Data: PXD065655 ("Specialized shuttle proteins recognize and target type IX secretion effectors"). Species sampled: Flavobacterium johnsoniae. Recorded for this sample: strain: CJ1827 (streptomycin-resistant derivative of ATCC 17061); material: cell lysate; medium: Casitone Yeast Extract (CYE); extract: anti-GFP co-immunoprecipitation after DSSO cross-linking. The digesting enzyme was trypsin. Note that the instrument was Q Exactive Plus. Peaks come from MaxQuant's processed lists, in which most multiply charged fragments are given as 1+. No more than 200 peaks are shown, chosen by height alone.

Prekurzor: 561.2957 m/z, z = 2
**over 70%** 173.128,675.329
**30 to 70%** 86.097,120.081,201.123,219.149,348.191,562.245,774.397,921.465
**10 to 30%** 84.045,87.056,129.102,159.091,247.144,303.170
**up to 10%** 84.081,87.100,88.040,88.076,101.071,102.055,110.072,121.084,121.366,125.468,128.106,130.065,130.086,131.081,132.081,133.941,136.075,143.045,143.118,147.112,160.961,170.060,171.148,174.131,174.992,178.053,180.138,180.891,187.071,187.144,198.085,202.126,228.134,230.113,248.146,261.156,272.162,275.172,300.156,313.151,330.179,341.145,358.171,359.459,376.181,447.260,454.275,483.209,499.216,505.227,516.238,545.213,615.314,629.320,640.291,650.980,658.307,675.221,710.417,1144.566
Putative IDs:
1. SLFVLGES[Formyl]NK, 90%
Mass error: +0.4 ppm; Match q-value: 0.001; Protein's organism: Flavobacterium johnsoniae
Fragment ions:
- y1+, 147.112
- y2+, 261.156
- y3+, 376.181
- y4+, 505.227
- y6+, 675.329
- y7+, 774.397
- y8+, 921.465
- b2+, 201.123
- b3+, 348.191
- b4+, 447.260
- y1-H2O+, 129.102
- y1-NH3+, 130.086
- y3-H2O+, 358.171
- y6-NH3+, 658.307
- b3-H2O+, 330.179
- a2+, 173.128
- internal-GE, 187.071
- internal-FV-CO, 219.149
- internal-FV, 247.144
- internal-LGE, 300.156
- immonium E-H2O, 84.045
- immonium K-NH3, 84.081
- immonium L/I, 86.097
- immonium N, 87.056
- immonium E, 102.055
- immonium F, 120.081
- immonium L/I M+1, 87.100
- immonium F M+1, 121.084
- a2+ M+1, 174.131
- b2+ M+1, 202.126
- internal-FV M+1, 248.146